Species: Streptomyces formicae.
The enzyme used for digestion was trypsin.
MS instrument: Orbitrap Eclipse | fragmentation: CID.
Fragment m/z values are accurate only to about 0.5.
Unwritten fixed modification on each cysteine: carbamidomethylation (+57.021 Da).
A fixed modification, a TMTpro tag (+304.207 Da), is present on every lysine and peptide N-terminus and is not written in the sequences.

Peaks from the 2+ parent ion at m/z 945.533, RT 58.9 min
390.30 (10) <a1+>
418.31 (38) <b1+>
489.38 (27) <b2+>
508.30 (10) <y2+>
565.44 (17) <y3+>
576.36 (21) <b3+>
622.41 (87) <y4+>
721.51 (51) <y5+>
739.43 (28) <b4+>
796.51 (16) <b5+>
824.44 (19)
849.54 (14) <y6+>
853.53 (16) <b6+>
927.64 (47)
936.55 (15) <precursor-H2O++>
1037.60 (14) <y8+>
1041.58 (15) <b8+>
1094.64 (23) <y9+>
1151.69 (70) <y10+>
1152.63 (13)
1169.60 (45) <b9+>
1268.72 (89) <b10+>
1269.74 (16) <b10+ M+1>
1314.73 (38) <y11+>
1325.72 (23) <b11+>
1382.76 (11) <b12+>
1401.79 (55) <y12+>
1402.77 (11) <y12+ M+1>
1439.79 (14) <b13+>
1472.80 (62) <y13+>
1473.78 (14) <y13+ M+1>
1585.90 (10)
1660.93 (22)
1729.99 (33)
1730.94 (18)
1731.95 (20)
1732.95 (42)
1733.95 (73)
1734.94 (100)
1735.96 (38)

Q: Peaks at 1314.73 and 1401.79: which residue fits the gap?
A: The interval measures 87.06 and matches serine (S), residue mass 87.03.

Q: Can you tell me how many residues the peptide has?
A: Its length is 14 residues.

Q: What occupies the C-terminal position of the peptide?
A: Residue: lysine (K).

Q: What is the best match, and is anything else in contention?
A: LASYGGSTQVGGGK
Confidence: 99%